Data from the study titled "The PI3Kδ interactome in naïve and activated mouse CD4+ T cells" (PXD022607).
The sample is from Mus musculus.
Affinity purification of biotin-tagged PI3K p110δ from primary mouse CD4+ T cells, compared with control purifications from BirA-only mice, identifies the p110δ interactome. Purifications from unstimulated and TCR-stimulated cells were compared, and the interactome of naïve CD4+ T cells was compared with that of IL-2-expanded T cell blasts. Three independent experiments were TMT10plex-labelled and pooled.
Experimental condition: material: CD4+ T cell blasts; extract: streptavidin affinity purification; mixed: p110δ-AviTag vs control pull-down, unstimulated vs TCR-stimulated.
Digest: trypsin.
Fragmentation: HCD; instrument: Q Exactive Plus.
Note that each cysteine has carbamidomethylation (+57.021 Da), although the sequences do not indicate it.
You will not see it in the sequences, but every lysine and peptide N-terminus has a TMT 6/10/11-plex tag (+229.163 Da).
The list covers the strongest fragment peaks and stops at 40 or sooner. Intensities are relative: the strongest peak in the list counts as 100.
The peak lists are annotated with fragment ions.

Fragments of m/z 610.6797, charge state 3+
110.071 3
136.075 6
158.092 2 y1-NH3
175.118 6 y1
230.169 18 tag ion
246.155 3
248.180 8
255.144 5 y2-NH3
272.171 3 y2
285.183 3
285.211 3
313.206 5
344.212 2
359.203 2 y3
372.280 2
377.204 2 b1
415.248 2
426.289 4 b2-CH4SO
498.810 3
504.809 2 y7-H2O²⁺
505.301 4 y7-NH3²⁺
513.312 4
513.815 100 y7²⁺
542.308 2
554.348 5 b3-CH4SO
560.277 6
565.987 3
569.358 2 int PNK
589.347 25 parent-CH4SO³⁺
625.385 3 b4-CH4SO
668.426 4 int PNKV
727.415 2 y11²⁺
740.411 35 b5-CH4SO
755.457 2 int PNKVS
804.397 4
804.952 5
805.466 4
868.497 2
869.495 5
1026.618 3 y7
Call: M[Oxidation]LQADPNKVSPR
Confidence in the match: 0.90
Precursor error: -3.4 ppm
Intensity explained: 75%
Protein: RNA-splicing ligase RtcB homolog (Rtcb, Q99LF4)
Protein's organism: Mus musculus
Observed mass: 1829.017 Da
Order taken from the database: L2-D5, P6-V9